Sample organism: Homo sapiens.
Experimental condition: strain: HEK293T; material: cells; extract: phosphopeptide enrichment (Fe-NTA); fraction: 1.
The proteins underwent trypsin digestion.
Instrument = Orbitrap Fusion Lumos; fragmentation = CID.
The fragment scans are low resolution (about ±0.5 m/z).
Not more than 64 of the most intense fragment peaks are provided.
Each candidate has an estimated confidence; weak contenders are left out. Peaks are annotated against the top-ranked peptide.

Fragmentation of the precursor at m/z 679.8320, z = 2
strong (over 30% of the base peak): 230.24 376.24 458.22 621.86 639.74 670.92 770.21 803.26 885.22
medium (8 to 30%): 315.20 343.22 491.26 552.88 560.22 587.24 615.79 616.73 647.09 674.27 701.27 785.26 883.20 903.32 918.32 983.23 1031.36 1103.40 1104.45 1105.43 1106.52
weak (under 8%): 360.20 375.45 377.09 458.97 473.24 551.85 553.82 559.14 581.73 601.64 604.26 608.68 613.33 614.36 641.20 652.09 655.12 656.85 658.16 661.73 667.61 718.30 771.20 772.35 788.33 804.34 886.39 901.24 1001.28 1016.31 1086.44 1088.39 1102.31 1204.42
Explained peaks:
m/z 376.24: y1
m/z 491.26: y2
m/z 658.16: y3
m/z 772.35: y4
m/z 1016.31: y6
m/z 343.22: b1
m/z 458.22: b2
m/z 587.24: b3
m/z 701.27: b4
m/z 983.23: b6
m/z 473.24: y2-H2O
m/z 560.22: y3-H3PO4
m/z 641.20: y3-NH3
m/z 674.27: y4-H3PO4
m/z 803.26: y5-H3PO4
m/z 918.32: y6-H3PO4
m/z 770.21: b5-H3PO4
m/z 315.20: a1
m/z 670.92: p-H2O 2+
m/z 377.09: y1 13C
m/z 771.20: b5-H3PO4 13C
m/z 804.34: y5-H3PO4 13C
Call: [+229.1629]-IDENS[+79.9663]DK[+229.1629] (0.99)
PTMs: a TMT 6/10/11-plex tag on the N-terminus, phosphorylation on S5 and a TMT 6/10/11-plex tag on K7 | Bonds covered: 6 of 6 | Organism: Homo sapiens